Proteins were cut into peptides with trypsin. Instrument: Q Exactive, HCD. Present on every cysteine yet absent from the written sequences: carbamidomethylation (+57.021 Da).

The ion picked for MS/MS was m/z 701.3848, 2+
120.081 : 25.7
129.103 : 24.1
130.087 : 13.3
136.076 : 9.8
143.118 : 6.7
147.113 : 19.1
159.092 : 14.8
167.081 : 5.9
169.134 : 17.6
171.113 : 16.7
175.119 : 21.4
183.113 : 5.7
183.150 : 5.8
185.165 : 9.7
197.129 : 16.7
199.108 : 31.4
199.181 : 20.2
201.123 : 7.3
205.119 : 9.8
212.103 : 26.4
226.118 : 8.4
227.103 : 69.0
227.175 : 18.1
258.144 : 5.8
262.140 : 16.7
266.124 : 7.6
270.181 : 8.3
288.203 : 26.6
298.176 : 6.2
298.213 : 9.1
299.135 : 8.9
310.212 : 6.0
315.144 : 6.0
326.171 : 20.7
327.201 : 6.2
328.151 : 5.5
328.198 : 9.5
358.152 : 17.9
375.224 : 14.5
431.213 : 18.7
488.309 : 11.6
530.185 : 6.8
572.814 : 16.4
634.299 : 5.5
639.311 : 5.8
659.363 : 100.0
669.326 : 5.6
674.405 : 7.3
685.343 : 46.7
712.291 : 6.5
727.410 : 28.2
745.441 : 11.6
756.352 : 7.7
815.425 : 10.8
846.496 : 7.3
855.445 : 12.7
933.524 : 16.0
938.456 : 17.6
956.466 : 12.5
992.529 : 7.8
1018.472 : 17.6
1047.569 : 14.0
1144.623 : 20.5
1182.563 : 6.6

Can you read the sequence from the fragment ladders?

The neutral mass is 1400.755 Da for the 2+ precursor at m/z 701.3848.

y fragments, read from the C-terminus, starting with one water and one proton (19.018):
y1 147.113: +128.095 = K
y2 262.140: +115.027 = D
y3 375.224: +113.084 = L/I
y4 488.309: +113.085 = L/I
y? 674.405: +186.096 = possibly W, or S + V
y? 745.441: +71.036 = A
y? 846.496: +101.055 = T
y? 933.524: +87.028 = S
y? 1047.569: +114.045 = N
y? 1144.623: +97.054 = P
The gap from the last y ion to the whole peptide (MH+) is 257.14, which corresponds to possibly E + K, or R + T

What the steps support is <257.14>PNSTA<186.096>LLDK; they leave the rest open. Each L may be isoleucine.

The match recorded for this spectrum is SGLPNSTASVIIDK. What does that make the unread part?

The gap of 257.14 is SGL, calculated 257.138.
The gap of 186.096 is SV, calculated 186.100.
Peptide mass: 1400.751 Da (calculated).

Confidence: near certain
Ions assigned: y1 147.113 | y2 262.140 | y3 375.224 | y4 488.309 | y6 674.405 | y7 745.441 | y8 846.496 | y9 933.524 | y10 1047.569 | y11 1144.623 | y11^2 572.814 | b3 258.144 | y1-H2O 129.103 | y1-NH3 130.087 | b7-H2O 639.311